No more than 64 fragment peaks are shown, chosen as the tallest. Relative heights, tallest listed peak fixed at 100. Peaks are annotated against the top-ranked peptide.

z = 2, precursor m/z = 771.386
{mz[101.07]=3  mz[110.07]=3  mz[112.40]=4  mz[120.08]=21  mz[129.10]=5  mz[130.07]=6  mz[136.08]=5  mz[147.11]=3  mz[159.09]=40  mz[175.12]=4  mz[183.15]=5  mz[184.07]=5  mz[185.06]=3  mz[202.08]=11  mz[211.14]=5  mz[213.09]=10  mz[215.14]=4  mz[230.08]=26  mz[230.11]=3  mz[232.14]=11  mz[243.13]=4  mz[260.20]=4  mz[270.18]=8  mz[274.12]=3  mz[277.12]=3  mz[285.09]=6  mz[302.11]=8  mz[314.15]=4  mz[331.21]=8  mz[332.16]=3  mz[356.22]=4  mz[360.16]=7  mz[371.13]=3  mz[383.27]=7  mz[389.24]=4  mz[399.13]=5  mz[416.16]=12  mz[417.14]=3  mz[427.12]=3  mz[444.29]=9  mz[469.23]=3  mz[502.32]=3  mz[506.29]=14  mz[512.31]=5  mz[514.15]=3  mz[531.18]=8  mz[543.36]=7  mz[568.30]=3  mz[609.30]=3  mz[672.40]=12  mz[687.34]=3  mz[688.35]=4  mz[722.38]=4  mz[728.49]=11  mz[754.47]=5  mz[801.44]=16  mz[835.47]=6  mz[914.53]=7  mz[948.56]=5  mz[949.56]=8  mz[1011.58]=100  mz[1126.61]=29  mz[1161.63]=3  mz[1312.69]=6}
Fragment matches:
175.12,y1 +R
232.14,y2 +G
331.21,y3 +V
444.29,y4 +I
543.36,y5 +V
672.40,y6 +E
801.44,y7 +E
914.53,y8 +L
1011.58,y9 +P
506.29,y9²⁺
1126.61,y10 +D
1312.69,y11 +W
230.08,b2 +ND
416.16,b3 +W
531.18,b4 +D
399.13,b3-NH3
514.15,b4-NH3
202.08,a2
183.15,internal-PL-CO
211.14,internal-PL
213.09,internal-DP
215.14,internal-LE-CO
243.13,internal-LE
270.18,internal-IVG
274.12,internal-DW-CO
302.11,internal-DW
469.23,internal-PLEE
568.30,internal-PLEEV
159.09,imm. W
Proposed sequence: NDWDPLEEVIVGR
Assignment confidence: near certain, 99%
Other possibilities: none in contention
Modified residues: none
Formula: C68H104N18O23
Calculated mass: 1540.7522 Da
Share of listed intensity explained: 69%
Peptide ends: one end was not made by the enzyme
Stretches of unproven order: N1-D2

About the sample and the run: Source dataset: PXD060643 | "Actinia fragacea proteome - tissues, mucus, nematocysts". Species of origin: Actinia fragacea. Sample conditions: extract: SDT buffer protein extract, trypsin digest. Digestion protease: trypsin. Mass spectrometer Q Exactive HF, fragmentation HCD.